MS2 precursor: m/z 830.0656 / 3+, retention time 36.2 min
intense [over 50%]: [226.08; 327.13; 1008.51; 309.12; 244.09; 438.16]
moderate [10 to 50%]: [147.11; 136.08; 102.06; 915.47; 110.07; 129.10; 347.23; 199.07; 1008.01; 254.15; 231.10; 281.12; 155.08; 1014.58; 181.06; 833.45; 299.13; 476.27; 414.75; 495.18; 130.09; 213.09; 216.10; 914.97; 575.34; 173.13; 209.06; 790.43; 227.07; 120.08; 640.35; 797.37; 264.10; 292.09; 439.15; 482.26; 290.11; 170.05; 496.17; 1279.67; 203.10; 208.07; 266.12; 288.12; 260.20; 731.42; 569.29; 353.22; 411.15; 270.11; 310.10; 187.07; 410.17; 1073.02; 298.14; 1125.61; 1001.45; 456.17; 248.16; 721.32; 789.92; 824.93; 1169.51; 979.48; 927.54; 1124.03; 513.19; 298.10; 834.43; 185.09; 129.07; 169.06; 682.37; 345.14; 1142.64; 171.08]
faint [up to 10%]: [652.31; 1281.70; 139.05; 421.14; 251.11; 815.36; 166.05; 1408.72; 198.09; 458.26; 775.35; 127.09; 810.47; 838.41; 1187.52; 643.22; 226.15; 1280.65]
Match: ENTEGEYSGLEHQSVPGVVESLK (confidence 99%)
Modifications: none; Precursor mass error: -0.6 ppm; Backbone bonds with an ion: 18 of 22; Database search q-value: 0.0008; Residues whose order the peaks leave open: E1-N2, G9-E11, G17-V18
Fragment ions: {"226.08": "b2-H2O", "327.13": "b3-H2O", "1008.51": "y19^2 isotope", "244.09": "b2", "147.11": "y1", "136.08": "imm Y", "102.06": "a1", "915.47": "y17^2 isotope", "110.07": "imm H", "129.10": "y1-H2O", "347.23": "y3", "1008.01": "y19^2", "254.15": "internal VPG", "231.10": "internal TE", "155.08": "internal PG", "1014.58": "y10", "833.45": "y16^2", "476.27": "y4", "414.75": "y8^2", "130.09": "y1-NH3", "213.09": "internal TE-H2O", "216.10": "a2", "914.97": "y17^2", "575.34": "y5", "790.43": "y15^2 isotope", "227.07": "b2-NH3", "640.35": "y12^2", "482.26": "internal PGVVE", "203.10": "internal TE-CO", "266.12": "internal HQ", "288.12": "internal TEG", "260.20": "y2", "731.42": "y7", "569.29": "internal PGVVES", "353.22": "internal VPGV", "270.11": "internal TEG-H2O", "187.07": "internal EG", "1125.61": "y11-NH3", "456.17": "b4-H2O", "789.92": "y15^2", "824.93": "y16-NH3^2", "979.48": "y18^2", "927.54": "y9", "513.19": "b5-H2O", "169.06": "internal EG-H2O", "345.14": "b3", "1142.64": "y11", "458.26": "y4-H2O", "127.09": "internal PG-CO", "810.47": "y8-H2O", "643.22": "b6-NH3"}

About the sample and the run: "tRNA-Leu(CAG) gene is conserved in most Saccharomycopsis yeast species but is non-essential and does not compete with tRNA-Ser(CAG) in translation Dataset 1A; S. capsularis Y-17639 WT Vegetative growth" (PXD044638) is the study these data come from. Origin (species): Saccharomycopsis capsularis. The study tests whether the conserved tRNA-Leu(CAG) gene in Saccharomycopsis yeasts leads to leucine translation of CUG codons, which are normally read as serine. This dataset holds proteomics of wild-type S. capsularis grown vegetatively on YPD agar, measured as whole cell lysates or pseudo-fractions. The sample: strain: NRRL Y-17639; genotype: wild type; material: cells; medium: YPD agar; time: vegetative growth, 3 days. Proteolysis was carried out with trypsin. Acquired on Q Exactive with HCD.